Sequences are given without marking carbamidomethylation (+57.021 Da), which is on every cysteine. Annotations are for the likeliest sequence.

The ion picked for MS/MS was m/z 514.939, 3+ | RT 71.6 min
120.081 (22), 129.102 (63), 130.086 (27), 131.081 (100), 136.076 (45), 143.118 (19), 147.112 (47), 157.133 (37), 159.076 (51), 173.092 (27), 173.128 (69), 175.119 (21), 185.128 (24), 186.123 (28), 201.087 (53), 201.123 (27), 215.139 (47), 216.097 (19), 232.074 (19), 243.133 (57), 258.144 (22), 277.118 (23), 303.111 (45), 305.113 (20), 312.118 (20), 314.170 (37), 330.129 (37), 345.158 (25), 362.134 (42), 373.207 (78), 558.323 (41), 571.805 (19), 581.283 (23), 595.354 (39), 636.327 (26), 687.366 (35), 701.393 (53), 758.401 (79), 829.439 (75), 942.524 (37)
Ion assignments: y(1)+ at 147.112; y(3)+ at 373.207; y(5)+ at 558.323; y(6)+ at 687.366; y(7)+ at 758.401; y(8)+ at 829.439; y(9)+ at 942.524; y(11)++ at 571.805; y(12)++ at 636.327; b(2)+ at 159.076; y(1)-H2O+ at 129.102; y(1)-NH3+ at 130.086; y(2)-H2O+ at 258.144; a(2)+ at 131.081; internal AI-CO at 157.133; internal EA-CO at 173.092; internal AI at 185.128; internal GK at 186.123; internal EA at 201.087; internal IE-CO at 215.139; internal IE at 243.133; internal EAE-H2O at 312.118; internal AIE at 314.170; internal EAE at 330.129
Assignment: SAIEAELAAEGKPEK
Estimated confidence: 0.99
Modifications: none
Molecular formula: C66H111N17O25
Intensity explained: 68%
Backbone bonds with an ion: 10 of 14
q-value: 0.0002
Measured neutral mass: 1541.795 Da
Order not fixed by the main ion series: S1-A2, A5-E6, G11-K12, P13-E14

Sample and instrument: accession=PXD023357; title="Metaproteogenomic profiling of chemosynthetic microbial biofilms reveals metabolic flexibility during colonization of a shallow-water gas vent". Conditions of this sample: organism: microbial mat metagenome (Epsilon- and Gammaproteobacteria); material: filamentous microbial biofilm; setting: shallow-water marine gas vent, about 3 m depth; extract: total protein, Laemmli buffer and urea, in-gel trypsin digest; method: label-free nanoLC-MS/MS, C18, Q Exactive HF, data-dependent acquisition. Digestion enzyme: trypsin.